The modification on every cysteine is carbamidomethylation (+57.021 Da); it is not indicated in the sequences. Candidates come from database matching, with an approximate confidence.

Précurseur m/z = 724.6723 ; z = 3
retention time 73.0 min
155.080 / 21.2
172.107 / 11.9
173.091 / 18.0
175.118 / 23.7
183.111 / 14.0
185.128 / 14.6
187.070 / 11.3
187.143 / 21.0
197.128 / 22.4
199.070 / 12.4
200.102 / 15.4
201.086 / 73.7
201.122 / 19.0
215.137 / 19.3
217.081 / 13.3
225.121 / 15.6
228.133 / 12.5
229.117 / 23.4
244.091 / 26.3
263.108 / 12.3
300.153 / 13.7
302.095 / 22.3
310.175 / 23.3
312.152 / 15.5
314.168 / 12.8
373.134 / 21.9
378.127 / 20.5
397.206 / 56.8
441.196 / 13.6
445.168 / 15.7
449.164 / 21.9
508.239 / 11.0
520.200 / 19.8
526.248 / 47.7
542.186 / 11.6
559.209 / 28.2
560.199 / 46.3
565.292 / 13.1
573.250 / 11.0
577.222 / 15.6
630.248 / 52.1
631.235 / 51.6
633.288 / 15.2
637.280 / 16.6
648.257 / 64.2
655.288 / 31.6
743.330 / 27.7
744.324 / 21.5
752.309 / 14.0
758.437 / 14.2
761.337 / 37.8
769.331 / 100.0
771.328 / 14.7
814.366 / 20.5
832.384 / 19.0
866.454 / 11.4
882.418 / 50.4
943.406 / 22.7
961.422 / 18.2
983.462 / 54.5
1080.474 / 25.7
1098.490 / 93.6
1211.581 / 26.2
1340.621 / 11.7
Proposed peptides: {"QAFDDAIAELDTLNEESYK": "99%"}
Modified residues: none
Elemental formula: C94H142N22O37
Calculated mass: 2170.9906 Da
Backbone bonds with an ion: 14 of 18
Organism: Phaeodactylum tricornutum
Neutral mass: 2170.995 Da
Stretches of unproven order: Q1-A2, F3-D5, Y18-K19
What each peak is:
155.080 / 21.2 <unassigned>
172.107 / 11.9 <a2+>
173.091 / 18.0 <AE-CO internal>
175.118 / 23.7 <unassigned>
183.111 / 14.0 <unassigned>
185.128 / 14.6 <AI internal>
187.070 / 11.3 <DA internal>
187.143 / 21.0 <TL-CO internal>
197.128 / 22.4 <TL-H2O internal>
199.070 / 12.4 <DT-H2O internal>
200.102 / 15.4 <b2+>
201.086 / 73.7 <AE internal>
201.122 / 19.0 <LD-CO internal>
215.137 / 19.3 <TL internal>
217.081 / 13.3 <DT internal>
225.121 / 15.6 <unassigned>
228.133 / 12.5 <LN internal>
229.117 / 23.4 <LD internal>
244.091 / 26.3 <NE internal>
263.108 / 12.3 <unassigned>
300.153 / 13.7 <DAI internal>
302.095 / 22.3 <DDA internal>
310.175 / 23.3 <y2+>
312.152 / 15.5 <unassigned>
314.168 / 12.8 <IAE internal>
373.134 / 21.9 <NEE internal>
378.127 / 20.5 <FDD internal>
397.206 / 56.8 <y3+>
441.196 / 13.6 <unassigned>
445.168 / 15.7 <b4-NH3+>
449.164 / 21.9 <AFDD internal>
508.239 / 11.0 <y4-H2O+>
520.200 / 19.8 <unassigned>
526.248 / 47.7 <y4+>
542.186 / 11.6 <unassigned>
559.209 / 28.2 <b5-H2O+>
560.199 / 46.3 <b5-NH3+>
565.292 / 13.1 <unassigned>
573.250 / 11.0 <unassigned>
577.222 / 15.6 <b5+>
630.248 / 52.1 <b6-H2O+>
631.235 / 51.6 <b6-NH3+>
633.288 / 15.2 <unassigned>
637.280 / 16.6 <y5-H2O+>
648.257 / 64.2 <b6+>
655.288 / 31.6 <y5+>
743.330 / 27.7 <b7-H2O+>
744.324 / 21.5 <b7-NH3+>
752.309 / 14.0 <y6-NH3+>
758.437 / 14.2 <unassigned>
761.337 / 37.8 <b7+>
769.331 / 100.0 <y6+>
771.328 / 14.7 <unassigned>
814.366 / 20.5 <b8-H2O+>
832.384 / 19.0 <b8+>
866.454 / 11.4 <unassigned>
882.418 / 50.4 <y7+>
943.406 / 22.7 <b9-H2O+>
961.422 / 18.2 <b9+>
983.462 / 54.5 <y8+>
1080.474 / 25.7 <y9-H2O+>
1098.490 / 93.6 <y9+>
1211.581 / 26.2 <y10+>
1340.621 / 11.7 <y11+>

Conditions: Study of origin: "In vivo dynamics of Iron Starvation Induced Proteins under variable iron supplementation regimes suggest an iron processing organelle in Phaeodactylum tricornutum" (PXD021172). Sample organism: Phaeodactylum tricornutum. Recorded for this sample: material: cells. The digesting enzyme was trypsin. Instrument: Q Exactive Plus.